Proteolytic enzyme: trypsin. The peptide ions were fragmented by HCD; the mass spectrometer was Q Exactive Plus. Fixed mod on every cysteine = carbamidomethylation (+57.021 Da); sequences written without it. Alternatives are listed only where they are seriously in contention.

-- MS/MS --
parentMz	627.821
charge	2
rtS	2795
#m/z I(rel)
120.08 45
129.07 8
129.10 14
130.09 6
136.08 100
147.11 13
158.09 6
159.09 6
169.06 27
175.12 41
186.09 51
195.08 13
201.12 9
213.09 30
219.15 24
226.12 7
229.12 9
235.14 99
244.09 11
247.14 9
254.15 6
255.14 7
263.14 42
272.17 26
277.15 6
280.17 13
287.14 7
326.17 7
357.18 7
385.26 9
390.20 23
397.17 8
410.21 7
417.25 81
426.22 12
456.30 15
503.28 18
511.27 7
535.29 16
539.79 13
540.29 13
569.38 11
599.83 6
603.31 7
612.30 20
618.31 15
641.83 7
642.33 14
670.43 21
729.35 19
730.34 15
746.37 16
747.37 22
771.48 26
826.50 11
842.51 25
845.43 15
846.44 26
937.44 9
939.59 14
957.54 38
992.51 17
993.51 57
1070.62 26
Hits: {"YVFVQDLGADK": 0.99}
Formula: C58H87N13O18; Matched intensity: 40%; Backbone bonds with an ion: 8 of 10; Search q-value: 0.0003
Ion assignments:
mz,ion
136.08,imm Y
235.14,a2
993.51,b9
120.08,imm F
263.14,b2
390.20,y4
729.35,y7-NH3
503.28,y5
992.51,y9
746.37,y7
845.43,y8
618.31,y6
129.10,y1-H2O
147.11,y1
244.09,int GAD
357.18,int QDL
410.21,b3
130.09,y1-NH3